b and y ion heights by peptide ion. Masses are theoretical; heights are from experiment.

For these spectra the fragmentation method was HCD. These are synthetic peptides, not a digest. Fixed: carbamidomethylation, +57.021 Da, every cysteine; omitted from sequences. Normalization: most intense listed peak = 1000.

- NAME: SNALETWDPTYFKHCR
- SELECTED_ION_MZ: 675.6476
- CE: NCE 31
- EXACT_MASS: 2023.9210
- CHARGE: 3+
m/e Int. label
175.119 310 y1
202.082 880 b2
273.119 520 b3
335.150 80 y2
386.203 70 b4
472.209 270 y3
506.245 80 y7(2+)
554.771 1000 y8(2+)
600.303 220 y4
612.285 190 y9(2+)
705.325 170 y10(2+)
747.372 280 y5
755.848 320 y11(2+)
802.373 50 b7
820.370 340 y12(2+)
876.912 160 y13(2+)
910.435 200 y6
912.430 110 y14(2+)
1011.483 110 y7
1108.536 890 y8
1223.563 200 y9
1409.642 40 y10

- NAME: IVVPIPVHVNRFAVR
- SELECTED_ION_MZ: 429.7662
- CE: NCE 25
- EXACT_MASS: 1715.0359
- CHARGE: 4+
m/e Int. label
213.160 160 b2
312.228 10 b3
333.526 10 y8(3+)
398.900 170 y10(3+)
431.256 10 y7(2+)
436.595 20 y11(3+)
468.946 120 y12(3+)
499.786 40 y8(2+)
501.968 90 y13(3+)
549.320 20 y9(2+)
597.846 1000 y10(2+)
654.388 90 y11(2+)
702.915 220 y12(2+)

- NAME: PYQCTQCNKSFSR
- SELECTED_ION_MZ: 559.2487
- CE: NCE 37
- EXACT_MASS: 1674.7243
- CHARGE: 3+
m/e Int. label
175.119 630 y1
261.123 330 b2
262.151 260 y2
389.182 280 b3
409.219 360 y3
449.714 100 y7(2+)
496.251 1000 y4
513.743 90 y8(2+)
564.267 230 y9(2+)
624.346 330 y5
644.282 420 y10(2+)
708.311 140 y11(2+)
738.389 570 y6
789.843 240 y12(2+)
898.420 690 y7
1026.479 360 y8
1127.526 430 y9
1287.557 390 y10

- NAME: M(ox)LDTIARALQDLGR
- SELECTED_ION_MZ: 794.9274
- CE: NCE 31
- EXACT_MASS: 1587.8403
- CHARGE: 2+
m/e Int. label
175.119 140 y1
232.140 40 y2
261.127 40 b2
345.224 1000 y3
376.154 40 b3
460.251 40 y4
477.201 20 b4
500.288 20 y9(2+)
556.830 40 y10(2+)
588.310 40 y5
590.285 20 b5
607.354 870 y11(2+)
622.819 30 b11(2+)
664.868 50 y12(2+)
701.394 40 y6
721.410 50 y13(2+)
772.431 130 y7
888.461 10 b8
1001.545 20 b9
1129.603 10 b10
1244.630 350 b11
1357.714 20 b12
1414.736 30 b13

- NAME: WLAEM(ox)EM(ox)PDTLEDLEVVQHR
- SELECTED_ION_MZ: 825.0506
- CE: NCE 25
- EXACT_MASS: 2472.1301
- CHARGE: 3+
m/e Int. label
175.119 80 y1
300.171 400 b2
312.178 120 y2
371.208 120 b3
440.236 200 y3
498.267 40 y8(2+)
539.305 240 y4
638.373 160 y5
767.416 240 y6
775.894 600 y13(2+)
849.412 160 y14(2+)
913.933 200 y15(2+)
923.364 160 b7
987.451 320 y16(2+)
995.527 120 y8
1051.972 240 y17(2+)
1087.491 1000 y18(2+)
1124.569 120 y9
1144.033 120 y19(2+)

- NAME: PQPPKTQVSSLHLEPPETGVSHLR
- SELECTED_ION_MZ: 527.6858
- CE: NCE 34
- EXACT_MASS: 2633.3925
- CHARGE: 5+
m/e Int. label
175.119 220 y1
213.135 110 y3(2+)
226.119 860 b2
256.651 240 y4(2+)
257.149 50 y7(3+)
288.203 160 y2
306.185 40 y5(2+)
323.171 30 b3
334.696 110 y6(2+)
364.865 130 y10(3+)
385.219 160 y7(2+)
420.224 20 b4
425.262 260 y3
434.238 80 b12(3+)
471.933 20 b13(3+)
491.260 50 y13(3+)
498.267 290 y9(2+)
512.294 1000 y4
514.947 110 b14(3+)
546.793 870 y10(2+)
547.298 700 b15(3+)
582.325 60 b11(2+)
586.976 20 y16(3+)
611.362 240 y5
619.999 20 y17(3+)
622.663 30 b17(3+)
650.854 100 b12(2+)
656.346 20 b18(3+)
668.384 480 y6
696.367 20 y19(3+)
736.386 20 y13(2+)
769.432 400 y7
771.417 50 y21(3+)
771.917 80 b14(2+)
898.474 110 y8
933.491 30 b17(2+)
995.527 170 y9
1050.558 20 b10
1092.580 100 y10
1163.642 20 b11